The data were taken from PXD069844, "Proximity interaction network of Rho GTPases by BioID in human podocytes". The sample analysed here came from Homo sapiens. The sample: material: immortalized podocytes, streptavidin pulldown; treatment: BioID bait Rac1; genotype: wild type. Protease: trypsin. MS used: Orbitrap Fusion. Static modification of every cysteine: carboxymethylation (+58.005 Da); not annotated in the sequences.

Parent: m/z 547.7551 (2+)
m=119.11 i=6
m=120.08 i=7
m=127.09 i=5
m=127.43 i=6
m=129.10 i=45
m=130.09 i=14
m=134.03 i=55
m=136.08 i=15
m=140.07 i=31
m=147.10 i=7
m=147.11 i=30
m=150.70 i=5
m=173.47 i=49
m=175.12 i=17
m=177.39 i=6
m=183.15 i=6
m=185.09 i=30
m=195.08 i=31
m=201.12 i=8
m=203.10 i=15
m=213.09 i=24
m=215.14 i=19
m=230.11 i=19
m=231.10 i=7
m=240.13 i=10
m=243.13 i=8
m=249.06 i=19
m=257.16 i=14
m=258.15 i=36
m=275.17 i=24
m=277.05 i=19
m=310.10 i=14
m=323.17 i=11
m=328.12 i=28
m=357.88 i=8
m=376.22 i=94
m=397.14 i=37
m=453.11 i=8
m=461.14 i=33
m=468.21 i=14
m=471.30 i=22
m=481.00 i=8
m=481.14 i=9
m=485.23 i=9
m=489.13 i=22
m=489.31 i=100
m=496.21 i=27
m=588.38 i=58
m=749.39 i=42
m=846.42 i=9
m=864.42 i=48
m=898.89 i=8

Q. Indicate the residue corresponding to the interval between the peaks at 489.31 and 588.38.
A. The residue matching the gap of 99.07 is valine (V), residue mass 99.07.

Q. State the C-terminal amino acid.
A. It is lysine (K).

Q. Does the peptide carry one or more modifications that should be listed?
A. No, none.

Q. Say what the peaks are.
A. y1 147.11; y2 275.17; y3 376.22; y4 489.31; y5 588.38; y6 749.39; y7 864.42; b2 231.10; y1-18 129.10; y1-17 130.09; y2-18 257.16; y2-17 258.15; y4-18 471.30; b2-18 213.09; b3-18 328.12; b4-18 489.13; a2 203.10; int(LT) 215.14; int(TQ) 230.11; int(DC-28) 249.06; int(DC) 277.05

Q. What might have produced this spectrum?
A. ETDCVLTQK 0.99

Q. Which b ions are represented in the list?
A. b2.